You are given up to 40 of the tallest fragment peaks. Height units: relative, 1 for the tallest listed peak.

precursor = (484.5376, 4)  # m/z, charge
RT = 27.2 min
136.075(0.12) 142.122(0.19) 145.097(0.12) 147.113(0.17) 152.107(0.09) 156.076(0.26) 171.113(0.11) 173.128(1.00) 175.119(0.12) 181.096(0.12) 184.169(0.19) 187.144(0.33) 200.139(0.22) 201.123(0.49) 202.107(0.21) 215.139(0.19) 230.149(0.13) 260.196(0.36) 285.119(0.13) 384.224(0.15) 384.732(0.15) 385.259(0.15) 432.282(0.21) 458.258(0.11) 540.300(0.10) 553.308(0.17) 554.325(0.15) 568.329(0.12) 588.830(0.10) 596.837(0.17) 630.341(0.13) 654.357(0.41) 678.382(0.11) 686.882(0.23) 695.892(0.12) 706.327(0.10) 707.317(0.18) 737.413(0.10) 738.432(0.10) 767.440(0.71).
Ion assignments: y2 +KL = 260.196 | y4 +TA = 432.282 | b2 +LT = 215.139 | b9^2+ = 568.329 | b10^2+ +G = 596.837 | b12^2+ +PT = 695.892 | b12-18^2+ = 686.882 | a2 = 187.144
Possible peptides: {"LTKKFSRHHGPTITAKL": 0.90}
Modifications: none
Molecular formula: C88H147N27O22
Monoisotopic mass: 1934.1214 Da
Precursor mass error: -0.1 ppm
Intensity explained: 21%
Bond coverage: 6 of 16
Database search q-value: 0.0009
Protein: Protein AMBP (AMBP, P02760)
Protein positions: 134-150
Organism: Homo sapiens
Neutral mass: 1934.121 Da

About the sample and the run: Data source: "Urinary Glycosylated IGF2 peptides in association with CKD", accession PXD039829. The sample derives from Homo sapiens. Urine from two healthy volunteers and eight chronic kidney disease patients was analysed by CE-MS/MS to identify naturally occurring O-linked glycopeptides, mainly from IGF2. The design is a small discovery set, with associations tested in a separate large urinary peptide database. Urine diluted with urea/NH4OH/SDS, 20 kDa ultrafiltration, PD-10 desalting, lyophilised, reconstituted in water; CE-MS/MS on Orbitrap Velos, positive mode, HCD top 20. Sample details: material: urine; method: CE-MS/MS, Orbitrap Velos, positive mode, HCD. Which protease was used? None; the peptides were measured undigested.